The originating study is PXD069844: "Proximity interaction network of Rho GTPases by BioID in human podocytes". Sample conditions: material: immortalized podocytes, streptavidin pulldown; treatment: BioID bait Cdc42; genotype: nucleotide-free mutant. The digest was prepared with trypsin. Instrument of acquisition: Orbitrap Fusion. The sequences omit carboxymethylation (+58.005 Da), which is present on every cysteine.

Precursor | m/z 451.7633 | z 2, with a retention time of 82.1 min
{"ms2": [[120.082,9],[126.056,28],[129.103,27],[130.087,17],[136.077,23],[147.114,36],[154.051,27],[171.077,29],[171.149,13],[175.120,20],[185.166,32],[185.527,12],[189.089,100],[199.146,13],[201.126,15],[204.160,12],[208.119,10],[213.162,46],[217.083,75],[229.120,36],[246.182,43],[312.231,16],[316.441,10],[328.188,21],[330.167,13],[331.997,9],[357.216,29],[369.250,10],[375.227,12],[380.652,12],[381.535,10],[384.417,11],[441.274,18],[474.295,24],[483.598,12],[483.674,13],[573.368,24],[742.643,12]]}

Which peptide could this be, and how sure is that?
SELVVEVK
Probability correct: 0.99
Lower-ranked matches: none in contention

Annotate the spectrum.
ion	m/z
a2	189.089
b2	217.083
int LV	213.162
y2	246.182
y1	147.114
int VE	229.120
int LV-CO	185.166
y3-H2O	357.216
y1-H2O	129.103
y4	474.295
y5	573.368
int VVE	328.188
int ELVV	441.274
y1-NH3	130.087
int LVV	312.231
int VE-CO	201.126
int VV	199.146
b3	330.167
int VV-CO	171.149
y3	375.227